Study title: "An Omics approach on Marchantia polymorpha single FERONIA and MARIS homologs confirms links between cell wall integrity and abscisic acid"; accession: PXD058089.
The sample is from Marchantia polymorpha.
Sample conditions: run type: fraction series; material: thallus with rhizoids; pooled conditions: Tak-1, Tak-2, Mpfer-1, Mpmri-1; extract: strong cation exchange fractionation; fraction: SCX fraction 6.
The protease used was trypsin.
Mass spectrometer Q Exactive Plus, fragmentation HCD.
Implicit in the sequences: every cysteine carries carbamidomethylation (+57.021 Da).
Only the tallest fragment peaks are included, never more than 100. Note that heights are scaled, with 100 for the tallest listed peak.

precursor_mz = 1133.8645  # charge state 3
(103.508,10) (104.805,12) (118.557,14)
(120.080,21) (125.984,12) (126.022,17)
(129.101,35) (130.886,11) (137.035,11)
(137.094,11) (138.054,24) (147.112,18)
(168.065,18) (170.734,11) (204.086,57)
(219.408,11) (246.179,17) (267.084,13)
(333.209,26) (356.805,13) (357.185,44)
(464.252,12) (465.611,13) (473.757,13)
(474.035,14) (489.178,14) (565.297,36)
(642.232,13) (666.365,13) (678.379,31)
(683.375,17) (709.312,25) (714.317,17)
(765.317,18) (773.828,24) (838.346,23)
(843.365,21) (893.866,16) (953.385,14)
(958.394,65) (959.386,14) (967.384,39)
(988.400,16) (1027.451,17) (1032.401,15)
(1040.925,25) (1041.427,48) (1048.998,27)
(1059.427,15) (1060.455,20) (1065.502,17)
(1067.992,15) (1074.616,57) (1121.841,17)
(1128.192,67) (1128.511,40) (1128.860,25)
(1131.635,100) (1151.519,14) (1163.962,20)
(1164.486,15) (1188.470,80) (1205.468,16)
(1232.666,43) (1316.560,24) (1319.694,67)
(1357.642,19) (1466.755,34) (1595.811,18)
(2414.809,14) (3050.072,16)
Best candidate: [+42.0106]-SARPMEEDTEKTEEEEFSTGPLSVLTMSVK
Certainty: 0.99
Other contenders: none
Elemental formula: C143H231N35O56S2; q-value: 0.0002; Protein's organism: Marchantia polymorpha; Observed mass: 3398.572 Da; Order taken from the database: S1-R3, P4-E6, P21-V24
Ion assignments: 1131.635 y11+, 1188.470 b10+, 1319.694 y13+, 1128.192 parent-NH3+++, 958.394 b8+, 1074.616 y10+, 1041.427 b9-H2O+, 357.185 b3+, 1232.666 y12+, 967.384 b16++, 565.297 y5+, 129.101 y1-H2O+, 1466.755 y14+, 678.379 y6+, 333.209 y3+, 709.312 b12++, 1040.925 b17++, 773.828 b13++, 1316.560 b11+, 838.346 b14++, 843.365 b7+, 120.080 imm. F, 147.112 y1+, 765.317 b13-NH3++, 1595.811 y15+, 714.317 b6+, 246.179 y2+, 893.866 b15-H2O++, 1059.427 b9+, 1032.401 b17-NH3++, 489.178 int(TEEE), 464.252 y4+